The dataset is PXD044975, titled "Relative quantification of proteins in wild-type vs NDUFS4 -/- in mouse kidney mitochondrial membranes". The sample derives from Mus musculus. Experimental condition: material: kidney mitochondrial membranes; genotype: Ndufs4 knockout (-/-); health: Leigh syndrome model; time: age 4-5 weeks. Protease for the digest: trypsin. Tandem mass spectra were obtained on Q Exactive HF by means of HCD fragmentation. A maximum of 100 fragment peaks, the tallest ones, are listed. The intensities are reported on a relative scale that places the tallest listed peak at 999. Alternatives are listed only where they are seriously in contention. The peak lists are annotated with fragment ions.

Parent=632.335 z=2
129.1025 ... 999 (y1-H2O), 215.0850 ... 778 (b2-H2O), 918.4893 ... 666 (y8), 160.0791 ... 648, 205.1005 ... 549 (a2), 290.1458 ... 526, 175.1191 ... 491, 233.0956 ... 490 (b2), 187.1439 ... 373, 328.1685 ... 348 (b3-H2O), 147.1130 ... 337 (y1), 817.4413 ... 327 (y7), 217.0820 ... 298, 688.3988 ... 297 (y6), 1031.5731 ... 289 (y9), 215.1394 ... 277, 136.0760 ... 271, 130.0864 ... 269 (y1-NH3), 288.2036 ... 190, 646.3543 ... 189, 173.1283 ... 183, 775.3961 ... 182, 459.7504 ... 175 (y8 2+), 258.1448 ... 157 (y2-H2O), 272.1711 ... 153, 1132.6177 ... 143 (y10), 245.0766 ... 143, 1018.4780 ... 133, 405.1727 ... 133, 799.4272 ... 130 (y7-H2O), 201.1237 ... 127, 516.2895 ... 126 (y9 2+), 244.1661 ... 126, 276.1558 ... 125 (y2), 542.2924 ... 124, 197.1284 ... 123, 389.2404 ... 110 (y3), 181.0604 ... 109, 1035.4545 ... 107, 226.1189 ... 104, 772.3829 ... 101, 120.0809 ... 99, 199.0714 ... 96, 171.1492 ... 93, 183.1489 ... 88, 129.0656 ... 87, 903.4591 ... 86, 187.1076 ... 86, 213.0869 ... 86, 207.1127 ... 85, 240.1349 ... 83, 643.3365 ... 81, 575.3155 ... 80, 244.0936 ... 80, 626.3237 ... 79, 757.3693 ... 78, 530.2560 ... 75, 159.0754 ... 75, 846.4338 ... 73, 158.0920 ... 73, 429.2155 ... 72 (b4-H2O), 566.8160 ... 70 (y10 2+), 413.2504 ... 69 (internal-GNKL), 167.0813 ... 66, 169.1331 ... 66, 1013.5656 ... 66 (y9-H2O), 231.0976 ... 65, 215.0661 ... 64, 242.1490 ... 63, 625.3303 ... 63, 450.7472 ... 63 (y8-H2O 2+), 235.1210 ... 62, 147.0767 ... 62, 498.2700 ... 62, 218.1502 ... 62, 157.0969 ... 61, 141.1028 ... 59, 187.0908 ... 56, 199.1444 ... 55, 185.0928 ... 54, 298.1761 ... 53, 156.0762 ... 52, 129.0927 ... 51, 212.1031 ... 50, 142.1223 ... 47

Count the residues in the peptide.
Residues: 11.

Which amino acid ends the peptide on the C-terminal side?
It is lysine (K).

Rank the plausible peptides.
- MTLTEGNKLEK (prob. 0.99)

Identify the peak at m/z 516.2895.
m/z 516.2895, ion y9 2+, the last 9 residues (LTEGNKLEK), charge 2+.